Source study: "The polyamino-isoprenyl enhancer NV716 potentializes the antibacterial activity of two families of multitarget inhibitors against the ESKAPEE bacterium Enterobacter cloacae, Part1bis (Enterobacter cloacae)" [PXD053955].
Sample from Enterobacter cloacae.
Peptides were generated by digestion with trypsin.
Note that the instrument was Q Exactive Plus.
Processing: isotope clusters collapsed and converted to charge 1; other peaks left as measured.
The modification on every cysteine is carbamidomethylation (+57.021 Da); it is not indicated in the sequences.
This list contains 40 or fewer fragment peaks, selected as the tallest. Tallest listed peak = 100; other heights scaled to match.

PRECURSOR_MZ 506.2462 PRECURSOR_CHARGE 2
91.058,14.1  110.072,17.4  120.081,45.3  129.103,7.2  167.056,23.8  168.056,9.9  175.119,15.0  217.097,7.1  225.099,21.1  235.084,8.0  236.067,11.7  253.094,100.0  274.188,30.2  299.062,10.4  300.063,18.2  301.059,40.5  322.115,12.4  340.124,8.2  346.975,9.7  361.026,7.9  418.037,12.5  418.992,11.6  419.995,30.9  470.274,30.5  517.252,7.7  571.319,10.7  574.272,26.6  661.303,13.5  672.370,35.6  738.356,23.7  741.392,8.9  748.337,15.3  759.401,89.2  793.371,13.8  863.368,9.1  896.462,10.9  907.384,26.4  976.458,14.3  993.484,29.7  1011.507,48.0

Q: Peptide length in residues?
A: It has 9 residues.

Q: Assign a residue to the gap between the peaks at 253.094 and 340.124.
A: Delta = 87.030; match: serine (S) (residue mass 87.032).

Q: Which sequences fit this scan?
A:
* DHSTTPPTR (high, 99%)

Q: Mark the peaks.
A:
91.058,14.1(?)  110.072,17.4(imm(H))  120.081,45.3(?)  129.103,7.2(?)  167.056,23.8(?)  168.056,9.9(?)  175.119,15.0(y1)  217.097,7.1(?)  225.099,21.1(a2)  235.084,8.0(b2-H2O)  236.067,11.7(?)  253.094,100.0(b2)  274.188,30.2(?)  299.062,10.4(?)  300.063,18.2(?)  301.059,40.5(?)  322.115,12.4(b3-H2O)  340.124,8.2(b3)  346.975,9.7(?)  361.026,7.9(?)  418.037,12.5(?)  418.992,11.6(?)  419.995,30.9(?)  470.274,30.5(y4)  517.252,7.7(?)  571.319,10.7(y5)  574.272,26.6(?)  661.303,13.5(?)  672.370,35.6(y6)  738.356,23.7(?)  741.392,8.9(y7-H2O)  748.337,15.3(?)  759.401,89.2(y7)  793.371,13.8(?)  863.368,9.1(?)  896.462,10.9(y8)  907.384,26.4(?)  976.458,14.3(?)  993.484,29.7(?)  1011.507,48.0(?)

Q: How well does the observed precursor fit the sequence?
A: With a calculated m/z of 506.2463, the error comes to -0.3 ppm.

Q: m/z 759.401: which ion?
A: The ion y7 gives the peak at m/z 759.401; it corresponds to the last 7 residues (STTPPTR), charge 1+.